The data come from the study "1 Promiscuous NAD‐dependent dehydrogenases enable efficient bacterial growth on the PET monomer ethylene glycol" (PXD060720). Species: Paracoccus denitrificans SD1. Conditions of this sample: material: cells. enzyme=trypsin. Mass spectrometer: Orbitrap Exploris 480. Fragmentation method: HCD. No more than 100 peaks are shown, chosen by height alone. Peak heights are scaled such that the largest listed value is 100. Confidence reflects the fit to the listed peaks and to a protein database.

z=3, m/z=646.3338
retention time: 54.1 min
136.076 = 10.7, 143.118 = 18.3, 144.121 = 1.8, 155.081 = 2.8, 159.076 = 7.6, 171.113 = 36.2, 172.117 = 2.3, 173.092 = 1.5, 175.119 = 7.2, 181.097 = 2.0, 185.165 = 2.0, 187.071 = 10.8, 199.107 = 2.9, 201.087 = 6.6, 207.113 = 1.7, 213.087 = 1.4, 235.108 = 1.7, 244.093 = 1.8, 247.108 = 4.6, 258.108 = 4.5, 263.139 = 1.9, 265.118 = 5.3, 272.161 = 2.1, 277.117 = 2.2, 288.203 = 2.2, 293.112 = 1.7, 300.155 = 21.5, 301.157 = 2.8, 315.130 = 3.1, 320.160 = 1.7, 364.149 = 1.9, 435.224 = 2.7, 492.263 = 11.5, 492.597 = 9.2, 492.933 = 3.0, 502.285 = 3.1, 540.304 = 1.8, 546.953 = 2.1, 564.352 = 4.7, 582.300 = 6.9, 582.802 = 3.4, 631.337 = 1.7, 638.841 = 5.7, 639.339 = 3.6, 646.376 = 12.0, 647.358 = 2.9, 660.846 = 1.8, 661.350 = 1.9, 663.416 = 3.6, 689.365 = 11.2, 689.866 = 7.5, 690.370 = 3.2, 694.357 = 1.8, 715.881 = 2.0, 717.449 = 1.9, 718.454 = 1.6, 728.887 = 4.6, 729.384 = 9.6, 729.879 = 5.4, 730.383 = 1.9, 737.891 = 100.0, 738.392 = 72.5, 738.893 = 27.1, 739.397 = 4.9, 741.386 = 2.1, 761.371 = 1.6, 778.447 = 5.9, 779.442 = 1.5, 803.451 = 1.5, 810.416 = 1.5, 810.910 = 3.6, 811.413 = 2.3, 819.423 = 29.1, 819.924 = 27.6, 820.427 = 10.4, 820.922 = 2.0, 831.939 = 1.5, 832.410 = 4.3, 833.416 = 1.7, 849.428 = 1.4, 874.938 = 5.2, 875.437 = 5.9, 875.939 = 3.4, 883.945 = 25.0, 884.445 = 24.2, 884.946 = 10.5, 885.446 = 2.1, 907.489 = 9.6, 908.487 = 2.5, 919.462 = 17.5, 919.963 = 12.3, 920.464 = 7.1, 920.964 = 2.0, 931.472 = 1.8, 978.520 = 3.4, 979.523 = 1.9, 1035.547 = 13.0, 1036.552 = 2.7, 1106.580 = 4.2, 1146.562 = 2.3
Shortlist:
1. VAEYPTINTVAFEGNRR (prob. 99%)
Elemental formula: C85H133N25O27 | Monoisotopic mass: 1935.9803 Da | Share of listed intensity explained: 79% | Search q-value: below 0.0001
Peak labels:
175.12 y1+
502.29 y4+
849.43 y7+
582.30 y10++
638.84 y11++
689.37 y12++
737.89 y13++
819.42 y14++
883.95 y15++
919.46 y16++
171.11 b2+
300.16 b3+
761.37 y6-NH3+
832.41 y7-NH3+
931.47 y8-NH3+
1146.56 y10-NH3+
728.89 y13-H2O++
729.38 y13-NH3++
810.42 y14-H2O++
810.91 y14-NH3++
874.94 y15-H2O++
143.12 a2+
272.16 a3+
173.09 int AE-CO
181.10 int PT-H2O
199.11 int PT
201.09 int AE
265.12 int EY-CO
277.12 int FE
293.11 int EY
364.15 int AEY
136.08 immonium Y
144.12 a2+ 13C
172.12 b2+ 13C
301.16 b3+ 13C
582.80 y10++ 13C
639.34 y11++ 13C
689.87 y12++ 13C
690.37 y12++ 13C2
729.88 y13-NH3++ 13C
730.38 y13-NH3++ 13C2
738.39 y13++ 13C
738.89 y13++ 13C2
739.40 y13++ 13C3
811.41 y14-NH3++ 13C
819.92 y14++ 13C
820.43 y14++ 13C2
820.92 y14++ 13C3
833.42 y7-NH3+ 13C
875.44 y15-H2O++ 13C
875.94 y15-H2O++ 13C2
884.45 y15++ 13C
884.95 y15++ 13C2
885.45 y15++ 13C3
919.96 y16++ 13C
920.46 y16++ 13C2
920.96 y16++ 13C3
Probably mixed in: DAAGAEDVYILR (2+), giving b2+ 187.07, b3+ 258.11, y2+ 288.20, b4+ 315.13, y4+ 564.35, y5+ 663.42, y6+ 778.45, y7+ 907.49, y8+ 978.52, y9+ 1035.55, y10+ 1106.58